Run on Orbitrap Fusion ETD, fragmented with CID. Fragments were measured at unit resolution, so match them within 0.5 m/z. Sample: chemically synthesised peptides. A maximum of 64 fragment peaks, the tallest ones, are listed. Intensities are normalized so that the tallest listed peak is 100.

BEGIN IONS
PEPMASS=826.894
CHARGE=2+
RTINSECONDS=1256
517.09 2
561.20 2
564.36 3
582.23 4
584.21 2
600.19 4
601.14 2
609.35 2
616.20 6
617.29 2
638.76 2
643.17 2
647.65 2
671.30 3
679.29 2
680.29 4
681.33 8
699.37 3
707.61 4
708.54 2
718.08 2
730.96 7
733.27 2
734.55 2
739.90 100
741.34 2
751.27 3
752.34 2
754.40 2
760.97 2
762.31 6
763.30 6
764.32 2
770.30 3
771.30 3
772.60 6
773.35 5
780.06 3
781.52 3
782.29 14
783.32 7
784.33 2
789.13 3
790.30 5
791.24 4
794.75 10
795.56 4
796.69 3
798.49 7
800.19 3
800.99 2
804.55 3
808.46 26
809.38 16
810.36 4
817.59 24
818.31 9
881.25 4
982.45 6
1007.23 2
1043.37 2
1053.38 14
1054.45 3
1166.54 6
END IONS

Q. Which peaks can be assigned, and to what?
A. [(739.90, "y14++"), (817.59, "prec-H2O++"), (1053.38, "y10"), (782.29, "y7"), (681.33, "y6"), (1166.54, "y11"), (982.45, "y9"), (600.19, "b6"), (582.23, "b6-H2O"), (1054.45, "y10 isotope"), (671.30, "b7"), (601.14, "b6 isotope"), (754.40, "b8-H2O")]

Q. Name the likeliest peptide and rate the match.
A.
- SSPSQIATVTGNM(ox)ESK (confidence 99%)

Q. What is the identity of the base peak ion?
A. m/z 739.90: y14++, the last 14 residues (PSQIATVTGNMESK), charge 2+.